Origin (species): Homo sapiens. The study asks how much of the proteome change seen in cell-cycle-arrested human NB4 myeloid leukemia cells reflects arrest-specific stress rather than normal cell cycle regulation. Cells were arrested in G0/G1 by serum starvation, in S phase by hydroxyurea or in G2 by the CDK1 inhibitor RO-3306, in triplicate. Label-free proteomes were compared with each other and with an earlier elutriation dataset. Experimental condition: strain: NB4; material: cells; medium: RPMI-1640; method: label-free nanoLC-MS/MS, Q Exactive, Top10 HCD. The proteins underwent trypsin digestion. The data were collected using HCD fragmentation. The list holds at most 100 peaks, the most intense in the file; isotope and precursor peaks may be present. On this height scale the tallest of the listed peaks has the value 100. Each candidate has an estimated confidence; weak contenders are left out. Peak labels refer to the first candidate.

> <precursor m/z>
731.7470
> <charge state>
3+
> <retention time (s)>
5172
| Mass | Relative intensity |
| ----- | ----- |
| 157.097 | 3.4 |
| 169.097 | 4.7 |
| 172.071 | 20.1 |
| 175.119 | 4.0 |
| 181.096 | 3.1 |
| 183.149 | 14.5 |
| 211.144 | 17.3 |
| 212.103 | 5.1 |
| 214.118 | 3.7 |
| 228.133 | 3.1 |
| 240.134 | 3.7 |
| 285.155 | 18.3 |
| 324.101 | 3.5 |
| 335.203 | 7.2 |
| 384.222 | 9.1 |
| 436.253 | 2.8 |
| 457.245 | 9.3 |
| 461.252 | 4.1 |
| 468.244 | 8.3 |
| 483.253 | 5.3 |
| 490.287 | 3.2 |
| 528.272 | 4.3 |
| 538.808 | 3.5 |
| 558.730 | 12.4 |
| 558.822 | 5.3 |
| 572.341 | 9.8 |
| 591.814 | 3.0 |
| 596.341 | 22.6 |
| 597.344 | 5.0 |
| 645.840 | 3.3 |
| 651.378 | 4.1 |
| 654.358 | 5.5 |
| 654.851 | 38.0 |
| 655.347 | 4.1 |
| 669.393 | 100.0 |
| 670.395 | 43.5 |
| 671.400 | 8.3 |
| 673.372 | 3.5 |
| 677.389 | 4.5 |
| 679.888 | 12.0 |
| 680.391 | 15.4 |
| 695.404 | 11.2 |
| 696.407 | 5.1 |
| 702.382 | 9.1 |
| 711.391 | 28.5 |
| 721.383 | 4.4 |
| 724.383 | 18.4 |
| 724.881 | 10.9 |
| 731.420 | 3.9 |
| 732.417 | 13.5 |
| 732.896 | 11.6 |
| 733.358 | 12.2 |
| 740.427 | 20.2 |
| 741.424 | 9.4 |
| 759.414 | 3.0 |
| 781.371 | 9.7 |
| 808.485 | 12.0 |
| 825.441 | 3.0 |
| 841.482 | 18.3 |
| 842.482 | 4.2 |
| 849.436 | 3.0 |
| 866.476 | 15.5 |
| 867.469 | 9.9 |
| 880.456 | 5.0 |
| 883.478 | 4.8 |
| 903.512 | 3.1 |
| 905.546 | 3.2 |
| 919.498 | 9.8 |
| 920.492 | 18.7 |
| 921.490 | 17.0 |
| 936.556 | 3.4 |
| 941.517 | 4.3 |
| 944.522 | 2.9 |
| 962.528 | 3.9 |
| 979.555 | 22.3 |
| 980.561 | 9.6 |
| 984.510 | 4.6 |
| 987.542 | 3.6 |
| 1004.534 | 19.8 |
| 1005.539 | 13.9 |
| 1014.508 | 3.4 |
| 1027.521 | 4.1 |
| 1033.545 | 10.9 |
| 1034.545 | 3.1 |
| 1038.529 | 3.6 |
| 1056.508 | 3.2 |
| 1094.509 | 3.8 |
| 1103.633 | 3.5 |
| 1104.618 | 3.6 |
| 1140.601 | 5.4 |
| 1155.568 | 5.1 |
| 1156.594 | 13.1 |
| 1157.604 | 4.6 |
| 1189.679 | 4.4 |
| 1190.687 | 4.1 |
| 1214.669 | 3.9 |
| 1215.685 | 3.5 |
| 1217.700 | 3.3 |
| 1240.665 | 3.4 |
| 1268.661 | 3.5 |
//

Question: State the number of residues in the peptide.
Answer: Number of residues: 19.

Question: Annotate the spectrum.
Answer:
- y6, 669.393
- y6 isotope, 670.395
- b8, 979.555
- y7, 740.427
- b1, 172.071
- y9, 1004.534
- b2, 285.155
- y8, 841.482
- b7, 866.476
- y9 isotope, 1005.539
- y5, 572.341
- b8 isotope, 980.561
- y7 isotope, 741.424
- b3, 384.222
- internal PEQL, 468.244
- y6 2nd isotope, 671.400
- y6 2+, 335.203
- internal KPEQ, 483.253
- b10, 1189.679
- b6-NH3, 721.383
- y8 isotope, 842.482
- y6-H2O, 651.378
- b10 isotope, 1190.687
- y11, 1214.669
- b8-NH3, 962.528
- b9 2+, 538.808
- b8 2+, 490.287
- b7-NH3, 849.436
- internal PPLQ, 436.253

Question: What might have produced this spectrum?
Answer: [Carbamyl]-QLVKPEQLPIYTAPPLQSK
Estimated probability: 99%